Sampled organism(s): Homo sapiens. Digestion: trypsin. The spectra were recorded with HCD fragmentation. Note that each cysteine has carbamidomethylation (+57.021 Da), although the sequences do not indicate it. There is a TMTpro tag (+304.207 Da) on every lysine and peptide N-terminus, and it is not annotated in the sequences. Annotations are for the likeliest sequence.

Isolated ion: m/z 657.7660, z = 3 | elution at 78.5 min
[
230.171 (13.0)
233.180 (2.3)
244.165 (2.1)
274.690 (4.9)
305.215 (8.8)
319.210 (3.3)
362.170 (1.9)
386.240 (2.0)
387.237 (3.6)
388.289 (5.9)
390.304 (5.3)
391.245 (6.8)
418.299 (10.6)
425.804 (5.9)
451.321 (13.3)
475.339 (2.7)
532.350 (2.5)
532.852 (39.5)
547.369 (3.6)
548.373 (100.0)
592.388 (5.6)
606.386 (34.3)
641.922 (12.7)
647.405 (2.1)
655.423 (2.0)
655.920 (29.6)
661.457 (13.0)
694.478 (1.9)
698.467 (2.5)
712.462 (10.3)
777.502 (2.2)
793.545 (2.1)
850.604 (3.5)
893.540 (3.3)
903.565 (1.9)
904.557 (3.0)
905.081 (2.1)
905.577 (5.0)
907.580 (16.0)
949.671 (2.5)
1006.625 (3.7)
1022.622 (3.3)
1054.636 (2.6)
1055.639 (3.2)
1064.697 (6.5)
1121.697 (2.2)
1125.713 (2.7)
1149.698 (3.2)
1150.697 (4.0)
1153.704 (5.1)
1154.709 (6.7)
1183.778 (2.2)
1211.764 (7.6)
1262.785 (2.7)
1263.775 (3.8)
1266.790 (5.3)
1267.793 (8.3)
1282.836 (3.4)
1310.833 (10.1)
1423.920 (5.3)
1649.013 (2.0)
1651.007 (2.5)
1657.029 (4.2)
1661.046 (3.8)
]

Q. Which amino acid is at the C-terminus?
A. Lysine, K.

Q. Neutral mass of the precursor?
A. The value is 1970.276 Da, the product of (m/z − 1.00728) and 3.

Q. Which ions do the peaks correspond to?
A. 451.321 is y1+ +K, 548.373 is y2+ +P, 274.690 is y2++, 661.457 is y3+ +I, 1022.622 is y6+ +DFV, 1121.697 is y7+ +V, 777.502 is y8++ +K, 418.299 is b1+ +I, 850.604 is b2+ +K, 425.804 is b2++, 949.671 is b3+ +V, 475.339 is b3++, 1064.697 is b4+ +D, 532.852 is b4++, 1211.764 is b5+ +F, 606.386 is b5++, 1310.833 is b6+ +V, 655.920 is b6++, 1423.920 is b7+ +I, 712.462 is b7++, 647.405 is b6-NH3++, 390.304 is a1+, 1183.778 is a5+, 1282.836 is a6+, 362.170 is internal VDF, 305.215 is cleaved tag

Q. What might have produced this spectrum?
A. {"IKVDFVIPK": "near certain"}

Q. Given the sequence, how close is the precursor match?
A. Referenced to the computed m/z of 657.7656, the error is +0.6 ppm.

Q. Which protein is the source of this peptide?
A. Cold shock domain-containing protein E1 (CSDE1, O75534), residues 287 to 295.

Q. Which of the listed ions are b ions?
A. b1, b2, b3, b4, b5, b6 and b7.